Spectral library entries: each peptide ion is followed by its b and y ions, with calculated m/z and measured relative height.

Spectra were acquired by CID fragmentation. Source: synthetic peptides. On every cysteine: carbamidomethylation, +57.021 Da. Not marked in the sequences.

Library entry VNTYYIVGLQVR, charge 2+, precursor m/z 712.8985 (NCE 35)
- 274.187: 12 [y2]
- 315.166: 8 [b3]
- 336.214: 20 [y6^2]
- 402.246: 36 [y3]
- 478.230: 12 [b4]
- 515.330: 32 [y4]
- 555.819: 12 [y9^2]
- 572.352: 100 [y5]
- 606.343: 12 [y10^2]
- 641.293: 24 [b5]
- 663.364: 8 [y11^2]
- 671.420: 68 [y6]
- 754.377: 32 [b6]
- 784.504: 44 [y7]
- 853.445: 32 [b7]
- 910.467: 12 [b8]
- 947.567: 52 [y8]
- 1023.551: 32 [b9]
- 1110.631: 24 [y9]
- 1151.609: 12 [b10]
- 1211.678: 12 [y10]
- 1250.678: 16 [b11]

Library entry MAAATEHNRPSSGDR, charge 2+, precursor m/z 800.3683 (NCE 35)
- 274.122: 4 [b3]
- 513.247: 52 [y9^2]
- 577.768: 2 [y10^2]
- 618.284: 38 [y6]
- 628.292: 4 [y11^2]
- 655.799: 4 [b13^2]
- 663.811: 6 [y12^2]
- 699.329: 8 [y13^2]
- 712.308: 6 [b7]
- 713.312: 22 [b14^2]
- 734.848: 4 [y14^2]
- 774.385: 4 [y7]
- 826.351: 8 [b8]
- 982.452: 30 [b9]
- 1425.618: 100 [b14]

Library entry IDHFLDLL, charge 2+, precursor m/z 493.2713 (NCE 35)
- 229.118: 4 [b2]
- 245.186: 9 [y2]
- 360.213: 3 [y3]
- 366.177: 2 [b3]
- 371.182: 4 [b6^2]
- 379.216: 1 [y6^2]
- 427.724: 38 [b7^2]
- 436.729: 1 [y7^2]
- 473.297: 4 [y4]
- 513.246: 3 [b4]
- 620.365: 2 [y5]
- 626.330: 13 [b5]
- 741.357: 42 [b6]
- 854.441: 100 [b7]
- 872.451: 2 [y7]

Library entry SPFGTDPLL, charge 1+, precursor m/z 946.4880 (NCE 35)
- 332.160: 4 [b3]
- 342.239: 11 [y3]
- 389.182: 3 [b4]
- 457.266: 5 [y4]
- 490.230: 5 [b5]
- 558.313: 1 [y5]
- 605.257: 100 [b6]
- 615.335: 5 [y6]
- 702.309: 1 [b7]
- 762.403: 16 [y7]
- 815.393: 44 [b8]
- 859.456: 4 [y8]

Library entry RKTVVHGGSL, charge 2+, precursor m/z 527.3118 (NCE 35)
- 219.134: 3 [y2]
- 276.155: 2 [y3]
- 285.203: 4 [b2]
- 333.177: 6 [y4]
- 361.227: 44 [b6^2]
- 385.214: 3 [y8^2]
- 386.251: 2 [b3]
- 389.738: 34 [b7^2]
- 418.248: 49 [b8^2]
- 449.261: 6 [y9^2]
- 461.764: 100 [b9^2]
- 470.236: 80 [y5]
- 485.319: 17 [b4]
- 569.304: 9 [y6]
- 584.388: 43 [b5]
- 668.373: 4 [y7]
- 721.447: 61 [b6]
- 769.420: 3 [y8]
- 778.468: 4 [b7]
- 835.490: 2 [b8]
- 897.515: 13 [y9]

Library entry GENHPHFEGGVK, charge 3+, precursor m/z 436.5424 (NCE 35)
- 147.113: 7 [y1]
- 187.071: 12 [b2]
- 301.114: 1 [b3]
- 318.671: 10 [y6^2]
- 336.646: 21 [b6^2]
- 360.224: 18 [y4]
- 387.201: 32 [y7^2]
- 410.180: 45 [b7^2]
- 474.702: 13 [b8^2]
- 489.267: 16 [y5]
- 503.212: 3 [b9^2]
- 504.257: 18 [y9^2]
- 531.723: 30 [b10^2]
- 561.278: 100 [y10^2]
- 581.257: 25 [b11^2]
- 625.799: 2 [y11^2]
- 636.335: 42 [y6]
- 672.285: 12 [b6]
- 773.394: 6 [y7]
- 870.447: 17 [y8]
- 1062.439: 3 [b10]

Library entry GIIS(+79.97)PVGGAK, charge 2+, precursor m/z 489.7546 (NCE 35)
- 147.113: 1 [y1]
- 171.113: 7 [b2]
- 275.171: 2 [y3]
- 284.197: 7 [b3]
- 332.193: 8 [y4]
- 404.702: 100 [y8^2]
- 431.261: 3 [y5]
- 451.195: 4 [b4]
- 461.244: 9 [y9^2]
- 528.314: 12 [y6]
- 647.316: 2 [b6]
- 695.312: 29 [y7]
- 808.396: 22 [y8]
- 832.396: 3 [b9]

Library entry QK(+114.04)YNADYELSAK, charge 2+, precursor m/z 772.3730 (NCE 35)
- 218.150: 1 [y2]
- 305.182: 26 [y3]
- 371.204: 5 [b2]
- 413.203: 1 [y7^2]
- 417.691: 1 [b6^2]
- 418.266: 27 [y4]
- 499.222: 2 [b7^2]
- 534.267: 7 [b3]
- 547.309: 26 [y5]
- 587.275: 2 [y10^2]
- 620.286: 1 [b9^2]
- 648.310: 2 [b4]
- 663.802: 1 [b10^2]
- 699.320: 3 [b11^2]
- 708.344: 15 [y11^2]
- 710.372: 53 [y6]
- 719.347: 3 [b5]
- 825.399: 61 [y7]
- 834.374: 4 [b6]
- 896.436: 45 [y8]
- 997.437: 1 [b7]
- 1010.479: 65 [y9]
- 1126.480: 2 [b8]
- 1173.542: 100 [y10]
- 1239.564: 3 [b9]
- 1326.596: 1 [b10]
- 1397.633: 2 [b11]

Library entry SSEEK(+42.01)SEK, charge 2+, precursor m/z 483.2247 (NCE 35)
- 147.113: 13 [y1]
- 175.071: 23 [b2]
- 267.150: 1 [y4^2]
- 276.155: 9 [y2]
- 304.114: 3 [b3]
- 331.671: 1 [y5^2]
- 345.651: 3 [b6^2]
- 363.187: 37 [y3]
- 396.193: 26 [y6^2]
- 433.157: 15 [b4]
- 439.709: 34 [y7^2]
- 533.293: 31 [y4]
- 603.262: 16 [b5]
- 662.336: 63 [y5]
- 690.294: 6 [b6]
- 791.378: 100 [y6]
- 819.337: 13 [b7]
- 878.410: 4 [y7]

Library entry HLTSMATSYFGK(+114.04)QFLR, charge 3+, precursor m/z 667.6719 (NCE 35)
- 251.150: 23 [b2]
- 288.203: 16 [y2]
- 321.157: 3 [b6^2]
- 352.198: 3 [b3]
- 371.681: 6 [b7^2]
- 403.238: 10 [y5^2]
- 415.197: 2 [b8^2]
- 431.748: 21 [y6^2]
- 435.271: 30 [y3]
- 439.230: 4 [b4]
- 496.729: 5 [b9^2]
- 505.283: 48 [y7^2]
- 563.330: 49 [y4]
- 570.270: 17 [b5]
- 586.814: 16 [y8^2]
- 598.774: 6 [b11^2]
- 630.330: 92 [y9^2]
- 641.308: 23 [b6]
- 680.854: 3 [y10^2]
- 716.373: 5 [y11^2]
- 719.843: 5 [b12^2]
- 742.355: 17 [b7]
- 781.893: 4 [y12^2]
- 783.872: 7 [b13^2]
- 805.468: 17 [y5]
- 825.409: 12 [y13^2]
- 829.387: 24 [b8]
- 857.406: 16 [b14^2]
- 862.489: 100 [y6]
- 875.933: 87 [y14^2]
- 913.948: 15 [b15^2]
- 932.475: 23 [y15^2]
- 992.451: 39 [b9]
- 1009.558: 51 [y7]
- 1139.519: 18 [b10]
- 1172.621: 8 [y8]
- 1196.541: 5 [b11]
- 1259.653: 5 [y9]
- 1360.701: 2 [y10]

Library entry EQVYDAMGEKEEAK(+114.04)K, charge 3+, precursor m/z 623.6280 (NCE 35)
- 258.108: 2 [b2]
- 357.177: 1 [b3]
- 389.251: 2 [y2]
- 423.738: 6 [y6^2]
- 460.288: 5 [y3]
- 488.259: 2 [y7^2]
- 516.770: 33 [y8^2]
- 582.290: 11 [y9^2]
- 589.330: 6 [y4]
- 617.808: 8 [y10^2]
- 675.322: 100 [y11^2]
- 718.373: 3 [y5]
- 756.854: 88 [y12^2]
- 806.388: 46 [y13^2]
- 846.468: 1 [y6]
- 861.886: 1 [b14^2]
- 870.417: 1 [y14^2]

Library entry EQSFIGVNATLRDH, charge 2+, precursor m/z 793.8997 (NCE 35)
- 258.108: 1 [b2]
- 271.104: 3 [y2]
- 345.140: 1 [b3]
- 427.205: 7 [y3]
- 492.209: 3 [b4]
- 540.289: 10 [y4]
- 548.299: 6 [y10^2]
- 605.293: 4 [b5]
- 621.833: 9 [y11^2]
- 641.337: 15 [y5]
- 662.314: 1 [b6]
- 665.349: 25 [y12^2]
- 712.374: 18 [y6]
- 716.365: 4 [b13^2]
- 729.378: 10 [y13^2]
- 761.383: 15 [b7]
- 826.417: 49 [y7]
- 925.485: 10 [y8]
- 946.463: 3 [b9]
- 982.506: 100 [y9]
- 1047.510: 1 [b10]
- 1095.591: 30 [y10]
- 1242.659: 4 [y11]
- 1316.696: 6 [b12]
- 1329.691: 9 [y12]
- 1431.723: 15 [b13]

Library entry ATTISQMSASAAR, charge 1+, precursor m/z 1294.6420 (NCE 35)
- 387.224: 8 [b4]
- 404.225: 26 [y4]
- 474.256: 14 [b5]
- 475.262: 26 [y5]
- 562.294: 45 [y6]
- 602.314: 25 [b6]
- 693.335: 69 [y7]
- 733.355: 35 [b7]
- 820.387: 29 [b8]
- 821.393: 83 [y8]
- 891.424: 56 [b9]
- 908.425: 87 [y9]
- 978.456: 5 [b10]
- 1021.510: 100 [y10]
- 1120.530: 27 [b12]
- 1122.557: 72 [y11]
- 1223.605: 13 [y12]